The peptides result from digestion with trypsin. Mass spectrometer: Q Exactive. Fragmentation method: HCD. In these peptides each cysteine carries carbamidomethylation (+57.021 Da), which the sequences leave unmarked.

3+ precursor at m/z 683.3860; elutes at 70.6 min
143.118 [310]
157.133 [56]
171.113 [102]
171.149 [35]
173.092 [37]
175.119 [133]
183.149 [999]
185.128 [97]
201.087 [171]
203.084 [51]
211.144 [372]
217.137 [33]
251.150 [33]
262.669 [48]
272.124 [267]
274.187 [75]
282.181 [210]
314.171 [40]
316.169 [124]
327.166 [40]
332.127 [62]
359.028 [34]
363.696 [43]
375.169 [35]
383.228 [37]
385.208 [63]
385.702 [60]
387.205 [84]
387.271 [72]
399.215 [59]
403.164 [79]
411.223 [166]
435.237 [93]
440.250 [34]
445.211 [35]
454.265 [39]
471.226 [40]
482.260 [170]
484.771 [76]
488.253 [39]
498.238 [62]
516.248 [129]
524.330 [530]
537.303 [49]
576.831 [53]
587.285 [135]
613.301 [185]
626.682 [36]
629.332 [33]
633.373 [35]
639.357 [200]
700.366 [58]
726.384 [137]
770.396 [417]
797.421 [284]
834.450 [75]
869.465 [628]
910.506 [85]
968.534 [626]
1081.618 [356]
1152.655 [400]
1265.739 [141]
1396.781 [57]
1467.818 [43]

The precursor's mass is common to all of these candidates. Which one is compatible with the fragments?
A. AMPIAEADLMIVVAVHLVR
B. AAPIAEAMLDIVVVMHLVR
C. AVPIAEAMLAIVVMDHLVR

C, peptide AVPIAEAMLAIVVMDHLVR. Matched b and y ions by option: 7 for A, 5 for B and 21 for C.

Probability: 0.99
Peaks accounted for: 143.118 [a2], 157.133 [internal IA-CO], 171.113 [b2], 173.092 [internal AE-CO], 175.119 [y1], 183.149 [internal PI-CO], 185.128 [internal IA], 201.087 [internal AE], 203.084 [internal AM], 211.144 [internal PI], 251.150 [internal HL], 262.669 [y4 2+], 272.124 [internal AEA], 274.187 [y2], 282.181 [internal PIA], 314.171 [internal IAE], 316.169 [internal AML], 332.127 [internal EAM], 385.208 [internal IAEA], 385.702 [y6 2+], 387.205 [internal AMLA], 387.271 [y3], 403.164 [internal AEAM], 411.223 [internal PIAE], 435.237 [y7 2+], 445.211 [internal EAML], 482.260 [internal PIAEA], 484.771 [y8 2+], 524.330 [y4], 576.831 [y10 2+], 613.301 [internal PIAEAM], 626.682 [y17 3+], 633.373 [y11 2+], 639.357 [y5], 770.396 [y6], 834.450 [y15 2+], 869.465 [y7], 968.534 [y8], 1081.618 [y9], 1152.655 [y10], 1265.739 [y11], 1396.781 [y12], 1467.818 [y13]